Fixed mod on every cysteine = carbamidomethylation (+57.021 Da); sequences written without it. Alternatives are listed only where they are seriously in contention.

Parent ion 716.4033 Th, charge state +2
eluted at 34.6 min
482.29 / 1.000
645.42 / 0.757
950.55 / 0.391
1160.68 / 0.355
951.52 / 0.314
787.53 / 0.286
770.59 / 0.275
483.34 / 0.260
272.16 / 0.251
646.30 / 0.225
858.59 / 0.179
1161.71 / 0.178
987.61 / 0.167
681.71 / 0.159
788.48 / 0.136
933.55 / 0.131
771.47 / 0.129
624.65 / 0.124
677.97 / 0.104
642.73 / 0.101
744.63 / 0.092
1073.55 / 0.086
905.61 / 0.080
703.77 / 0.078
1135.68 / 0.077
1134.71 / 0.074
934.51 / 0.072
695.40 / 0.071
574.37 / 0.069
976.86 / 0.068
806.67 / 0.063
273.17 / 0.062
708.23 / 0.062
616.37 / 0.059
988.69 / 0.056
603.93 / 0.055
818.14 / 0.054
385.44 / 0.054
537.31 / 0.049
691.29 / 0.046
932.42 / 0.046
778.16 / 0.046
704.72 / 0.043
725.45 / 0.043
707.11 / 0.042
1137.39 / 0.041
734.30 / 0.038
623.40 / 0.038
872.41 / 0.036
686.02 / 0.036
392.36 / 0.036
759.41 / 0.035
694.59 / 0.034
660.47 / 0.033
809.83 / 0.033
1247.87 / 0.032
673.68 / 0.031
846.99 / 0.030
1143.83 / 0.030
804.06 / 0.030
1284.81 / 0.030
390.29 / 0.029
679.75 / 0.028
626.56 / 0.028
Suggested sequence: LALFENVYPIPR, probability 0.99
Modified residues: none
Molecular formula: C69H106N16O17
Bond coverage: 9 of 11
Measured neutral mass: 1430.792 Da
Order not shown by the fragments: L1-A2, P11-R12
Fragment annotation:
ion	m/z
y4	482.29
y5	645.42
b8	950.55
b10	1160.68
b7	787.53
b7-NH3	770.59
y4 isotope	483.34
y2	272.16
y5 isotope	646.30
y7	858.59
b10 isotope	1161.71
y8	987.61
b7 isotope	788.48
b8-NH3	933.55
b7-NH3 isotope	771.47
y10++	624.65
y6	744.63
y9	1134.71
b8-NH3 isotope	934.51
b5	574.37
y8 isotope	988.69
y3	385.44
b8-H2O	932.42
y10	1247.87

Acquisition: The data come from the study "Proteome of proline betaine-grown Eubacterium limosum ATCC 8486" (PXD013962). Sample: Eubacterium limosum. enzyme=trypsin. These spectra were measured on Orbitrap Fusion. Low-resolution MS/MS; allow 0.5 m/z on fragment masses.